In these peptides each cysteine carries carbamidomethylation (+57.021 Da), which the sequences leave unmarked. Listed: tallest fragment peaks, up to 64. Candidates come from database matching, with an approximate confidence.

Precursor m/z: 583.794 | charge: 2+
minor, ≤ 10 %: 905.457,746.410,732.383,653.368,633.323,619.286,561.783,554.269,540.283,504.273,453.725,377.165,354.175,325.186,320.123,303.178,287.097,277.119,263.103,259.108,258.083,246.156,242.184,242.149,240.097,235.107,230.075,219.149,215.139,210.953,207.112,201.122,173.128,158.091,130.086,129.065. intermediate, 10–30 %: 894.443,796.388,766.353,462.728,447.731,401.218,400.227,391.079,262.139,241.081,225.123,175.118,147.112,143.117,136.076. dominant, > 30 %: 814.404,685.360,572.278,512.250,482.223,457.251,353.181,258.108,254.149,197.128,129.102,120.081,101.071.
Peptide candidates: {"[-17.0265]-QLQELDGPGAR": "secure"}
Chemical formula: C49H79N15O18
Share of listed intensity explained: 55%
Bonds covered: 9 of 10
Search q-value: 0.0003
Species: Marchantia polymorpha
Residues the ladder does not order: Q1-L2
Labelled peaks: Imm-Q = 101.07, internal GA = 129.07, y1-NH3+ = 158.09, y1+ = 175.12, a2+ = 197.13, b2-H2O+ = 207.11, b2+ = 225.12, internal QE-H2O = 240.10, internal LQ = 242.15, y2+ = 246.16, internal QE = 258.11, y3+ = 303.18, a3+ = 325.19, b3+ = 353.18, y4+ = 400.23, y5+ = 457.25, y9-H2O++ = 462.73, b4+ = 482.22, y6-H2O+ = 554.27, y6+ = 572.28, y7+ = 685.36, y8-H2O+ = 796.39, y8+ = 814.40

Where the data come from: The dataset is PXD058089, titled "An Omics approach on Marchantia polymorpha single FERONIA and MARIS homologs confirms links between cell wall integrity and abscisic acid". The sample analysed here came from Marchantia polymorpha. Experimental condition: run type: fraction series; material: thallus with rhizoids; pooled conditions: Tak-1, Tak-2, Mpfer-1, Mpmri-1; extract: strong cation exchange fractionation; fraction: SCX fraction 5. The protein sample was treated with trypsin for digestion. Note that the data were acquired on Q Exactive Plus with HCD fragmentation.